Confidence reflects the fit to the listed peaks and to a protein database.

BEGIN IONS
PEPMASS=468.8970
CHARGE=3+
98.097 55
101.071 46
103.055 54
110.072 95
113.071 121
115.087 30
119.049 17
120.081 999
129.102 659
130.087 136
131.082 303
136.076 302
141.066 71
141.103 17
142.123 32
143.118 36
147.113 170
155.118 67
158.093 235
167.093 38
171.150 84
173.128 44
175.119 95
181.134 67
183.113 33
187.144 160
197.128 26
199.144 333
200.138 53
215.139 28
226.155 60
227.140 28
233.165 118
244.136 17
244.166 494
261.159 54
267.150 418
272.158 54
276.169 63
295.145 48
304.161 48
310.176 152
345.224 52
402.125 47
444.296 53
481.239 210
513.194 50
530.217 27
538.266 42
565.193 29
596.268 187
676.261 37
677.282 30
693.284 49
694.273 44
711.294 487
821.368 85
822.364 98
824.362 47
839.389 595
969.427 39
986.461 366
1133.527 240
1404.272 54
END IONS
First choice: [Carbamidomethyl]-TIFFKDDGNYK
How sure: 0.70
Not ruled out: none found
Fragment ions: Imm-F = 120.081 | y1-H2O = 129.102 | y1-NH3 = 130.087 | a1 = 131.082 | Imm-Y = 136.076 | y1 = 147.113 | internal IF-CO = 233.165 | a2 = 244.166 | internal IF = 261.159 | internal FF-CO = 267.150 | b2 = 272.158 | internal FK = 276.169 | internal FF = 295.145 | y2 = 310.176 | internal DDGN = 402.125 | y4 = 481.239 | internal FFKD = 538.266 | y5 = 596.268 | y6-H2O = 693.284 | y6-NH3 = 694.273 | y6 = 711.294 | y7-NH3 = 822.364 | y7 = 839.389 | y8-NH3 = 969.427 | y8 = 986.461 | y9 = 1133.527

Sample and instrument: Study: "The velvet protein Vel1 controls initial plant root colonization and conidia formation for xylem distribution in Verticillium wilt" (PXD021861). The sample analysed here came from Verticillium dahliae JR2. Recorded for this sample: strain: JR2; material: mycelium; medium: potato dextrose medium; time: 72 h growth; extract: GFP-Trap affinity pull-down. enzyme=trypsin. Run on Q Exactive HF. Note that fragments of known charge are reported as if singly charged.